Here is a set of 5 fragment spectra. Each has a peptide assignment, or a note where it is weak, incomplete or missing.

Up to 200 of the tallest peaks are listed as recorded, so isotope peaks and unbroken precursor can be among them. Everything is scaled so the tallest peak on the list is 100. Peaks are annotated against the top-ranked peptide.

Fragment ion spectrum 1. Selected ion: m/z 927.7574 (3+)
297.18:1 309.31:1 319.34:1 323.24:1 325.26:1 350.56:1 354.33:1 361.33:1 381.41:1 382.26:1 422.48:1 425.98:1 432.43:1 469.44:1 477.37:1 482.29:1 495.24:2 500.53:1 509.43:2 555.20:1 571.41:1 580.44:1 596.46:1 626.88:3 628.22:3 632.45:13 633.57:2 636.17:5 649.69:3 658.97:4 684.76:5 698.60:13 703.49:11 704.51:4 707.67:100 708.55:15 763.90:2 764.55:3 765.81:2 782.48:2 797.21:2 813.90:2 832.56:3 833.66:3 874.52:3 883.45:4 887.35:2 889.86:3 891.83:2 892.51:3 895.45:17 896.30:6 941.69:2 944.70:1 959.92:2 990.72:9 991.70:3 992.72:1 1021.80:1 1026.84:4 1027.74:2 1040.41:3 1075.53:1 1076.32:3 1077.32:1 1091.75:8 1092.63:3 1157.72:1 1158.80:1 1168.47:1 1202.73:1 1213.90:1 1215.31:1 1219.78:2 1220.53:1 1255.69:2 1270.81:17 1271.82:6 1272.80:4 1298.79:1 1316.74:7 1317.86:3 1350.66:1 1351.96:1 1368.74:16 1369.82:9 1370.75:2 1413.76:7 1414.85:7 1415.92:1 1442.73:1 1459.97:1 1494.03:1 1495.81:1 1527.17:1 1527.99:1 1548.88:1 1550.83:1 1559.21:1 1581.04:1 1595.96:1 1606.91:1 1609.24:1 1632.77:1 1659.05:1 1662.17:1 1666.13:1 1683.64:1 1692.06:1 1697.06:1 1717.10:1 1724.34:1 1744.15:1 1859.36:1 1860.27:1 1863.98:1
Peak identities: y14++ (707.67); parent-H3PO4+++ (895.45); b13-H3PO4 (1270.81); b13 (1368.74); y6 (632.45); y14-H2O++ (698.60); y7 (703.49); b13 13C (1369.82); y10 (990.72); y11 (1091.75); y14 (1413.76); y14 13C (1414.85); y13 (1316.74); b13-H3PO4 13C (1271.82); b13-H3PO4++ (636.17); y13++ (658.97); y7 13C (704.51); b21-H3PO4++ (1026.84); y10 13C (991.70); y8 (832.56); y25+++ (889.86); y13 13C (1317.86); y12 (1219.78); y15++ (763.90); y6 13C (633.57)
Putative peptide: GGLKGSKS(+79.97)EDSELPPQTASEAPSEGSR
Confidence in the match: 55%
Competing matches: GGLKGSKSEDS(+79.97)ELPPQTASEAPSEGSR (30%); GGLKGS(+79.97)KSEDSELPPQTASEAPSEGSR (10%)
The doubt is over which residue is modified.

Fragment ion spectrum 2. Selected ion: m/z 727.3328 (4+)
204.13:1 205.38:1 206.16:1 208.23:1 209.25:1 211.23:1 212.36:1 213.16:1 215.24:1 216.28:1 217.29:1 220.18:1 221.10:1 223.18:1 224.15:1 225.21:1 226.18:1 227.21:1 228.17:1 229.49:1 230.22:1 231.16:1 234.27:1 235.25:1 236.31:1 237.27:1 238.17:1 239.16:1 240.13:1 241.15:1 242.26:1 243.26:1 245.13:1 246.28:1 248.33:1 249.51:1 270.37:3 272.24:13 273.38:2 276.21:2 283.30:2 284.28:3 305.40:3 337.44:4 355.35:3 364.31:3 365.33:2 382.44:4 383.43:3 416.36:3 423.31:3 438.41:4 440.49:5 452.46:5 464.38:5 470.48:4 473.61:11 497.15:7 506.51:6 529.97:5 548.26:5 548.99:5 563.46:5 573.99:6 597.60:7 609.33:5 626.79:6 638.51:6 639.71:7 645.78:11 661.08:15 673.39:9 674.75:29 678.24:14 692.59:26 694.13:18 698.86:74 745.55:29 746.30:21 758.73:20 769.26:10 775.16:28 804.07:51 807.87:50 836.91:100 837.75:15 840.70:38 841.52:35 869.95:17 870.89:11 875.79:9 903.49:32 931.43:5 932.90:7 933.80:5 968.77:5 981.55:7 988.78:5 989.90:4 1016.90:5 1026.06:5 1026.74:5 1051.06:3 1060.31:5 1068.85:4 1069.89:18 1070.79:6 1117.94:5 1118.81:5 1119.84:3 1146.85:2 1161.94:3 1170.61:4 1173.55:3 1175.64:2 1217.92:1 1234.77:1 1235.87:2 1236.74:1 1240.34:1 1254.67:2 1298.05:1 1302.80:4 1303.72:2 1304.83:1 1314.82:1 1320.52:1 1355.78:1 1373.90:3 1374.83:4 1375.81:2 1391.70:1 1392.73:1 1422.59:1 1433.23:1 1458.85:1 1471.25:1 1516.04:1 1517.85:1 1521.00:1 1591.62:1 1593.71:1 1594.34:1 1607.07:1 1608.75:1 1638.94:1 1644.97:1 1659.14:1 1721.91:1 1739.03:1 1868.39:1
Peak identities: y23-H3PO4+++ (804.07); y25+++ (903.49); y20-H3PO4+++ (674.75); y13++ (758.73); b13++ or y12-H3PO4++ (661.08); y19+++ (678.24); y2 (272.24); y13-H3PO4+++ (473.61); b6 (673.39); y10-H3PO4++ (548.26); y20++ (1060.31); y21-H3PO4++ (1068.85); y22-H3PO4++ (1161.94); b12-H2O (1173.55); y20-H2O++ (1051.06)
Putative peptide: QATVSWDSGGSDEAPPKPSRPGYPS(+79.97)PR
Confidence in the match: 45%
Competing matches: QATVSWDSGGSDEAPPKPSRPGY(+79.97)PSPR (40%)
The doubt is over which residue is modified.

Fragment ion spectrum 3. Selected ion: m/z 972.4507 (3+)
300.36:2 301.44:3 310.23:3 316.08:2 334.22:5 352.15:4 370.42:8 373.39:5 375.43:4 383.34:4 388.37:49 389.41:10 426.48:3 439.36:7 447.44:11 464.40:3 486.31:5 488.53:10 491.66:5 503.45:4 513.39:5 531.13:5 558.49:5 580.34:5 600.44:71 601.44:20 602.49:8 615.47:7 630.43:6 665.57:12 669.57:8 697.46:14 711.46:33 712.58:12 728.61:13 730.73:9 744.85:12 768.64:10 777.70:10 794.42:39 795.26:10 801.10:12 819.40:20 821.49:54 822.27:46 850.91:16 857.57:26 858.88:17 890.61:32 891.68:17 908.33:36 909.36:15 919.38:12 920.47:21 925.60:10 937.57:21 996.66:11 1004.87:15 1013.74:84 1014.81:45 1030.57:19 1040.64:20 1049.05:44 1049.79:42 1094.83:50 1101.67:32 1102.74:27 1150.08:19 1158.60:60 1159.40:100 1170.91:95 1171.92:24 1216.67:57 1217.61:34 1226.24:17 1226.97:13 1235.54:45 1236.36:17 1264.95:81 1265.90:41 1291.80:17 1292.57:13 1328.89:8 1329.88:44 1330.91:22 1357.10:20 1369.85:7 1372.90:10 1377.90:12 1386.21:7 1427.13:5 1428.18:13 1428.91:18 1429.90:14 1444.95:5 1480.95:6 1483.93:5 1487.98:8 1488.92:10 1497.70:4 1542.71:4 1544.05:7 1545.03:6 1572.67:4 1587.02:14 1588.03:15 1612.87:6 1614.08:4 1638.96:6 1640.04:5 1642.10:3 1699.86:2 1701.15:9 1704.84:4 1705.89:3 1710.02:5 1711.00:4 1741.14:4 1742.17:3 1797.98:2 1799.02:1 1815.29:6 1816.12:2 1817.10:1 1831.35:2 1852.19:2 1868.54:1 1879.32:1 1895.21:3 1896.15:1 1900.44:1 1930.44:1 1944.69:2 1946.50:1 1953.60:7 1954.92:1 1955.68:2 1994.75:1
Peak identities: y21++ (1170.91); y18++ (1013.74); b22++ (1264.95); y6 (600.44); b20++ (1158.60); y11 (1216.67); b19++ (1094.83); y4 (388.37); y22++ (1235.54); y12 (1329.88); y19++ (1049.05); b16++ (908.33); y11 13C (1217.61); y7-NH3 (711.46); b8 (890.61); y10 (1101.67); y10 13C (1102.74); y8 (857.57); y12 13C (1330.91); y6 13C (601.44); b24++ (1357.10); b7 (819.40); y13 (1428.91); b8 13C (891.68); y22-H2O++ (1226.24); y23++ (1291.80); b15++ (850.91); b14 13C (1588.03); b14 (1587.02); y13 13C (1429.90); y7 (728.61); y7-NH3 13C (712.58); b13++ (744.85); y12++ (665.57); b4 (447.44); y4 13C (389.41); y4-H2O (370.42); b13 (1487.98); b6-H2O (615.47); b5-H2O (558.49); b3 (334.22); y5 (503.45); y15 (1704.84); y15 13C (1705.89); b15 (1699.86)
Putative peptide: FGELEGWAPSHYLVLDEN(+0.98)EQPDPSGK
Confidence in the match: 80%
Competing matches: other (20%)

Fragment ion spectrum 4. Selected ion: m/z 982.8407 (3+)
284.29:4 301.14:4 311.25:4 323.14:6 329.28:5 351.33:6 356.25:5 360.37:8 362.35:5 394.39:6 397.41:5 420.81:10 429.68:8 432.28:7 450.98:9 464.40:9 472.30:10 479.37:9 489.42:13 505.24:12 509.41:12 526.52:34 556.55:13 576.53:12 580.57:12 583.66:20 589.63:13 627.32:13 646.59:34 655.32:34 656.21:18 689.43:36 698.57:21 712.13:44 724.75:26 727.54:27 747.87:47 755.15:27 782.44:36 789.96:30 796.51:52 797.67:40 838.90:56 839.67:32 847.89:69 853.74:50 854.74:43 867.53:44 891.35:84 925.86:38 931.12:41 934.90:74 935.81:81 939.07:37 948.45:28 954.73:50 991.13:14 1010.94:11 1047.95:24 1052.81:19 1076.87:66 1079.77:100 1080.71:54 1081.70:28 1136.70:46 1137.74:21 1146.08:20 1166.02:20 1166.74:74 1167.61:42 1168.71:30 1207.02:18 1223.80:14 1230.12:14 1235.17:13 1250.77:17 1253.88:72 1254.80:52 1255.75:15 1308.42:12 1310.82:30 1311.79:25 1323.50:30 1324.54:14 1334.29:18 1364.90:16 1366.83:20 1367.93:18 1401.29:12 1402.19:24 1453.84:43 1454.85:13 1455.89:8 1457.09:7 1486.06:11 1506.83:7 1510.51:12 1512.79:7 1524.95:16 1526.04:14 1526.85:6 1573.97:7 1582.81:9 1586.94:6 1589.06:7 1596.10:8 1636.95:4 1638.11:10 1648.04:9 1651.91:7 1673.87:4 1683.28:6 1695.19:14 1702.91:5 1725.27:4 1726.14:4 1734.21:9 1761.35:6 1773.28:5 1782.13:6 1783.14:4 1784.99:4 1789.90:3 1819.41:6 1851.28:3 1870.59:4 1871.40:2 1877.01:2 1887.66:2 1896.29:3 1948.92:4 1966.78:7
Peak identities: y10 (1079.77); b18++ (891.35); b19++ (934.90); y11 (1166.74); y12 (1253.88); b17++ (847.89); y10 13C (1080.71); y7 (796.51); y12 13C (1254.80); b15++ (747.87); b14++ (712.13); y14 (1453.84); y11 13C (1167.61); b19-H2O++ (925.86); y19++ (948.45); y14++ (727.54); y13 (1366.83); b11++ (583.66); b10 (1052.81); y13 13C (1367.93); y15 (1524.95); y15 13C (1526.04); y14 13C (1454.85); b5 (576.53); y16 (1638.11); b4 (479.37); y4 (432.28); y15-H2O (1506.83); y18 (1782.13); y18 13C (1783.14); y19-H2O (1877.01)
Putative peptide: KPPRPGAPGH(+57.02)LGSLASLSSPADSYNEGVK
Confidence in the match: 35%
Competing matches: (+57.02)-KPPRPGAPGHLGSLASLSSPADSYNEGVK (25%); K(+57.02)PPRPGAPGHLGSLASLSSPADSYNEGVK (10%); other (30%)
The doubt is over which residue is modified.

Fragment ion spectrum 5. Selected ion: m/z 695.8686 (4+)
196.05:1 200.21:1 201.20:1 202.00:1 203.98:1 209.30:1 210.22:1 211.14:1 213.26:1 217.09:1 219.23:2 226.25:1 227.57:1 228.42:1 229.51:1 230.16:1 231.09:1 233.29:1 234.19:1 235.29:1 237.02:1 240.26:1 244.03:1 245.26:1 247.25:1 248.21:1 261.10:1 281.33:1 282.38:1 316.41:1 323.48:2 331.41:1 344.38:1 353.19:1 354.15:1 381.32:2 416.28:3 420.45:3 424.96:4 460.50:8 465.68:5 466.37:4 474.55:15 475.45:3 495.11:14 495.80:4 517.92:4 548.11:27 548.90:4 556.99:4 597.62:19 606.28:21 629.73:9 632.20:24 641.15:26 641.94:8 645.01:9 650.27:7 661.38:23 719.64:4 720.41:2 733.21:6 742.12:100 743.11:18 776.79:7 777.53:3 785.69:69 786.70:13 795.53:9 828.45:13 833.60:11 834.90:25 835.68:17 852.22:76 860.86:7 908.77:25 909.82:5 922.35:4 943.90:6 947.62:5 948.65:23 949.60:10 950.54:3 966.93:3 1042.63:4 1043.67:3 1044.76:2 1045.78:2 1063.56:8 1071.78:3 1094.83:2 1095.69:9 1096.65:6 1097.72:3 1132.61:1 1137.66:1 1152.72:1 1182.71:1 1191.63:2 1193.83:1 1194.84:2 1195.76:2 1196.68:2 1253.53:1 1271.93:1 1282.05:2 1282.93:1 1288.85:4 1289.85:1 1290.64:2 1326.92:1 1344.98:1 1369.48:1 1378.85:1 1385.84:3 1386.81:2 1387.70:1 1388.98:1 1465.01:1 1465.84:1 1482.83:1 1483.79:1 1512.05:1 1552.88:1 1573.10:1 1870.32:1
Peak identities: y13++ (742.12); y23+++ (852.22); y14++ (785.69); b10-H2O++ (548.11); b12-H2O++ (641.15); y16++ (908.77); y15++ (834.90); y8 (948.65); y5 or y16+++ (606.28); b11-H2O++ (597.62); b9-H2O++ or y8++ (474.55); y13+++ (495.11); y22+++ (828.45); y7 (833.60); y8 13C (949.60); y11++ (645.01); b10-NH3 (1095.69); b15++ or y21+++ (795.53); y9 (1063.56); b10-NH3 13C (1096.65); b9-H2O (947.62); y11 (1288.85); y6 (719.64); y12 (1385.84); y12 13C (1386.81); b4-NH3 (381.32); b11-NH3 (1194.84); y10 (1191.63); b11-NH3 13C (1195.76); y11 13C (1289.85)
Putative peptide: QVAVRPQSVFVSPPPKDN(+0.98)NLSC(+57.02)ALR
Confidence in the match: 90%
Competing matches: QVAVRPQSVFVSPPPKDNN(+0.98)LSC(+57.02)ALR (5%)
The doubt is over which residue is modified.
Calculated mass: 2779.4439 Da | Share of listed intensity explained: 67% | Bonds covered: 13 of 24

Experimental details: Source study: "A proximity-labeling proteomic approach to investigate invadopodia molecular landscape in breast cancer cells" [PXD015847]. Taxon: Homo sapiens. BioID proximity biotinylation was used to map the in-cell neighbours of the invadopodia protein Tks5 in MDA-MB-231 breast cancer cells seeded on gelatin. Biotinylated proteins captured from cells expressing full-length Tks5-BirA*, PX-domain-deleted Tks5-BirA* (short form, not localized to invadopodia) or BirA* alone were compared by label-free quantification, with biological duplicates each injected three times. Protease for the digest: trypsin. MS instrument: LTQ Orbitrap Velos. Fragment tolerance: 0.5 m/z.